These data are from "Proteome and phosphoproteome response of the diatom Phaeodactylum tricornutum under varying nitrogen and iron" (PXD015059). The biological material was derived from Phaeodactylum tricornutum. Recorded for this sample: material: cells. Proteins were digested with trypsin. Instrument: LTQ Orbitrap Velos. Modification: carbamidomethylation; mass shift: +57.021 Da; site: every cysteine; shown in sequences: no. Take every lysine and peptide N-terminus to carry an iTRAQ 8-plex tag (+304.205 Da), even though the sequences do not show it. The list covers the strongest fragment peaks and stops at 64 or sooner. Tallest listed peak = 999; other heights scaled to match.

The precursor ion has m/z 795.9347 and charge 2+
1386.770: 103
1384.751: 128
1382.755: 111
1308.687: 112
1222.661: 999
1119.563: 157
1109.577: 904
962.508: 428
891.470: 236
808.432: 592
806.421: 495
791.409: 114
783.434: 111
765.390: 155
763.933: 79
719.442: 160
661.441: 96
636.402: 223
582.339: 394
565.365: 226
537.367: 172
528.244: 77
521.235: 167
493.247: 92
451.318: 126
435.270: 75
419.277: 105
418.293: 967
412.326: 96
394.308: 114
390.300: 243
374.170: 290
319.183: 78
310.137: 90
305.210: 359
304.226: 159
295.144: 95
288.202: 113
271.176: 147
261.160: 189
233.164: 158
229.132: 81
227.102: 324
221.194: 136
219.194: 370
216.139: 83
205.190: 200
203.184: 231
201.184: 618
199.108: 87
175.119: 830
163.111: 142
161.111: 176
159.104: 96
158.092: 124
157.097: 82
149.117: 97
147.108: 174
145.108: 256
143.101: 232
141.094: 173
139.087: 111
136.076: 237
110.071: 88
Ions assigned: 175.12 y1 +R, 288.20 y2 +L, 435.27 y3 +F, 582.34 y4 +F, 808.43 y6 +PE, 418.29 b1 +I, 565.37 b2 +F, 636.40 b3 +A, 783.43 b4 +M[Oxidation], 158.09 y1-NH3, 271.18 y2-NH3, 791.41 y6-NH3, 891.47 y7-CH4SO, 962.51 y8-CH4SO, 1109.58 y9-CH4SO, 719.44 b4-CH4SO, 390.30 a1, 537.37 a2, 763.93 precursor-CH4SO++, 374.17 int. PEF, 521.24 int. PEFF, 305.21 cleaved tag
Candidate sequences:
- IFAM[Oxidation]PEFFLR - secure, 99%
Modified residues: oxidation on M4 | Theoretical neutral mass: 1589.8583 Da | Mass error: -2.2 ppm | Bond coverage: 8 of 9 | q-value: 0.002 | Protein's organism: Phaeodactylum tricornutum | Precursor neutral mass: 1589.855 Da | Order taken from the database: P5-E6